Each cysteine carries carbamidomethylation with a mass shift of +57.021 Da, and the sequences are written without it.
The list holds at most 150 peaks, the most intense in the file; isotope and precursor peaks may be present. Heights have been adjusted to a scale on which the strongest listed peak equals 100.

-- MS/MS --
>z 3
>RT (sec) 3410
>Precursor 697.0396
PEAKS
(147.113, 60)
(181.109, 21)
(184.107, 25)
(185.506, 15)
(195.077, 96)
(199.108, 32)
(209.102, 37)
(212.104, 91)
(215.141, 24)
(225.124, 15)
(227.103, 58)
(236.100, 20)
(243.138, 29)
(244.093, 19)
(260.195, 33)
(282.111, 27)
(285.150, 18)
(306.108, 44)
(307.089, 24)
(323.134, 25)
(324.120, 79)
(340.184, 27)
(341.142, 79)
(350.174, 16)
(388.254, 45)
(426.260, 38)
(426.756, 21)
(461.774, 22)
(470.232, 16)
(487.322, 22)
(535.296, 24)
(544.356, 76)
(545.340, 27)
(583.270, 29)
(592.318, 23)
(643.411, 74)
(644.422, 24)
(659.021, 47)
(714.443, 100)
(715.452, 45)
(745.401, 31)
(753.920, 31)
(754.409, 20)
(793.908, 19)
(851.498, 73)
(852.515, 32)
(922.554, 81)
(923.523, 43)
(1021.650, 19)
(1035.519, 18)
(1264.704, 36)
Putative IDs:
* NPELENKDQVAHAVGVGAIK | almost certain, 99%
PTMs: none | Molecular formula: C90H149N27O30 | Matched intensity: 73% | Backbone bonds with an ion: 14 of 19 | Source protein: Arginine--tRNA ligase (argS, Q04I94) | Location: 401-420 | Species: Streptococcus pneumoniae | Precursor neutral mass: 2088.097 Da | Residues whose order the peaks leave open: L4-E5, N6-K7, D8-V10, G17-A18
Interpreted peaks:
* 147.113 = y1
* 181.109 = int. AH-CO
* 184.107 = a2
* 195.077 = b2-NH3
* 199.108 = int. PE-CO
* 209.102 = int. AH
* 212.104 = b2
* 227.103 = int. PE
* 244.093 = int. EN
* 260.195 = y2
* 323.134 = b3-H2O
* 324.120 = b3-NH3
* 340.184 = int. PEL
* 341.142 = b3
* 388.254 = y4
* 426.260 = y9²⁺
* 461.774 = y10²⁺
* 487.322 = y5
* 544.356 = y6
* 583.270 = b5
* 643.411 = y7
* 659.021 = y19³⁺
* 714.443 = y8
* 715.452 = y8 isotope
* 745.401 = y15-NH3²⁺
* 753.920 = y15²⁺
* 851.498 = y9
* 922.554 = y10
* 1264.704 = y13

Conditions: Species listed for the study: Streptococcus pneumoniae TIGR4 and Streptococcus pneumoniae D39. Conditions of this sample: strain: D39; genotype: wild type; material: cell lysate; extract: size-exclusion fractions 4-5, >10 kDa, SDS-PAGE band. Protease used: trypsin. Measurements were performed with Q Exactive HF as the instrument.